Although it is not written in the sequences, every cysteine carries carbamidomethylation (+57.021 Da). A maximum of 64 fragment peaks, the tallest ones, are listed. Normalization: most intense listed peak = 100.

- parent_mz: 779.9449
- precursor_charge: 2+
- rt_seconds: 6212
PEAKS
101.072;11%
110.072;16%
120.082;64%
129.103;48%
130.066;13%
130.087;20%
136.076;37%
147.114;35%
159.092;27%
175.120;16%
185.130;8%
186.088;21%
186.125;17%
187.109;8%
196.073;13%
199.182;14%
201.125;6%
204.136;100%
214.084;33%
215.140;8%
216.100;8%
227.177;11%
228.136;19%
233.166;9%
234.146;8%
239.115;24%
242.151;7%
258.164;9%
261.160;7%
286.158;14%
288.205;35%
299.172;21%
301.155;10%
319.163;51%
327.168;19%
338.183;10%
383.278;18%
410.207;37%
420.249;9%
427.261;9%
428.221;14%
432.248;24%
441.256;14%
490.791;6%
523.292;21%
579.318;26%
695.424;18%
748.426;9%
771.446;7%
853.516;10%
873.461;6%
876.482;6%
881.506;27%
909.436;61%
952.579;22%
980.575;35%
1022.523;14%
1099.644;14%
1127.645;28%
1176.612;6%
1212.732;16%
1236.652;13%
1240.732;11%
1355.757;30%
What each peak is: 147.114 = y1 | 204.136 = y2 | 319.163 = y3 | 432.248 = y4 | 579.318 = y5 | 1176.612 = y10 | 227.177 = b2 | 383.278 = b3 | 695.424 = b6 | 881.506 = b7 | 441.256 = b7 2+ | 980.575 = b8 | 490.791 = b8 2+ | 1127.645 = b9 | 1240.732 = b10 | 1355.757 = b11 | 129.103 = y1-H2O | 130.087 = y1-NH3 | 186.125 = y2-H2O | 187.109 = y2-NH3 | 301.155 = y3-H2O | 199.182 = a2 | 853.516 = a7 | 952.579 = a8 | 1099.644 = a9 | 1212.732 = a10 | 216.100 = internal-TN | 233.166 = internal-FL-CO | 258.164 = internal-WV-CO | 261.160 = internal-FL | 286.158 = internal-WV | 120.082 = imm F | 159.092 = imm W
Proposed sequence: ILRPTNWVFLDGK [secure]
Modified residues: none; Elemental formula: C74H115N19O18; Precursor mass error: +5.4 ppm; Intensity explained: 59%; Protein match: C-22 sterol desaturase ERG5 (ERG5, G1UB11); Position in protein: 130-142; Species: Candida albicans

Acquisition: Species sampled: Candida albicans. The sample: material: isolated mitochondria; extract: FASP trypsin digest. The protease used was trypsin. Data were collected with HCD fragmentation on LTQ Orbitrap Elite.